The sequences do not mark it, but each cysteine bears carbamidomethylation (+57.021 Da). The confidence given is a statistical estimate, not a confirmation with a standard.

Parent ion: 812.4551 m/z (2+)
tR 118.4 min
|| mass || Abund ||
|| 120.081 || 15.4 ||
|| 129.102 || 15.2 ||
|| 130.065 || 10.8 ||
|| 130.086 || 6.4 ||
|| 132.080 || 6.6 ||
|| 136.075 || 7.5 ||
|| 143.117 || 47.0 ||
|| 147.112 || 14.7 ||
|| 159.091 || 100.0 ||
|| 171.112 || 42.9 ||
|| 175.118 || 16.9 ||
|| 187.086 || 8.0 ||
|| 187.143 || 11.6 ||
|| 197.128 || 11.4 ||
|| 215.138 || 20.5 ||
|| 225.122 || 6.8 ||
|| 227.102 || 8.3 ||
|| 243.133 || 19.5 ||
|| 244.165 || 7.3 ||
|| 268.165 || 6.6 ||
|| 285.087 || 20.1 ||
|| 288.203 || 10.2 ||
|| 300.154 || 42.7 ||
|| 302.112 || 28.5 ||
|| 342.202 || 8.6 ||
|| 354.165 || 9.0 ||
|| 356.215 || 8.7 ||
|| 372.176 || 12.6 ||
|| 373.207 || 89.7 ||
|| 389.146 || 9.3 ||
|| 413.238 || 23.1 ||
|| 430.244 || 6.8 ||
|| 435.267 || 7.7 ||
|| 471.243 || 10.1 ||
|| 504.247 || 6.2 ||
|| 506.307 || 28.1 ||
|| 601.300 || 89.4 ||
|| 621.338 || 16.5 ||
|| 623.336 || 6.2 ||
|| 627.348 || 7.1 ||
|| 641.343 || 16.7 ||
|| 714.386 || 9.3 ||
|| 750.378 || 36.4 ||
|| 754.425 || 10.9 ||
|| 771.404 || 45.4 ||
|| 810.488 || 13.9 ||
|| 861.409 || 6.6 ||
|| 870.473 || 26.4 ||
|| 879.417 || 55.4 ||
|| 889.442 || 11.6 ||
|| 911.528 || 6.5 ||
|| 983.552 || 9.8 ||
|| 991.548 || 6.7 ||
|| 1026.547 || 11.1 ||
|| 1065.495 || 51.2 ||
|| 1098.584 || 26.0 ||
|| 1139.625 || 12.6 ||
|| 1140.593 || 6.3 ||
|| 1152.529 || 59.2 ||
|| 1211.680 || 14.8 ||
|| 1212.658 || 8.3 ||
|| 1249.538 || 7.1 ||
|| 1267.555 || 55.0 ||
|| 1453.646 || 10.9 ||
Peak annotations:
* 129.102 = y1-H2O
* 130.086 = y1-NH3
* 143.117 = a2
* 147.112 = y1
* 171.112 = b2
* 268.165 = GIP internal
* 300.154 = b3
* 342.202 = VEL internal
* 356.215 = ELL internal
* 373.207 = y3
* 413.238 = b4
* 471.243 = ELLD internal
* 504.247 = y4
* 601.300 = y5
* 623.336 = b6-H2O
* 641.343 = b6
* 714.386 = y6
* 754.425 = b7
* 771.404 = y7
* 870.473 = y8
* 983.552 = y9
* 1098.584 = y10
Candidate peptides:
  AVELLDLVGIPMPEK | 99%
PTMs: none
Intensity explained: 42%
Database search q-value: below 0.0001
Protein: Oligopeptide ABC transporter ATP-binding protein (BATR1942_03365, A0ABM5LUV5)
Protein positions: 133-147
Organism: Bacillus atrophaeus
Precursor neutral mass: 1622.896 Da
Looks chimeric with: GLWDSWEEDAFIR, charge 2, m/z 812.38; its peaks: y1 175.118, y2 288.203, y3 435.267, y4 506.307, y6 750.378, y7 879.417, y8 1065.495, y9 1152.529, y10 1267.555

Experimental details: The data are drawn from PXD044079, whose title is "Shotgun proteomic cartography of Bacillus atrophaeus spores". This sample is of Bacillus atrophaeus ATCC 9372 origin. Recorded for this sample: strain: ATCC 9372; material: spores; extract: SDS-PAGE single band, trypsin digest. The digesting enzyme was trypsin. Acquisition instrument: Q Exactive HF.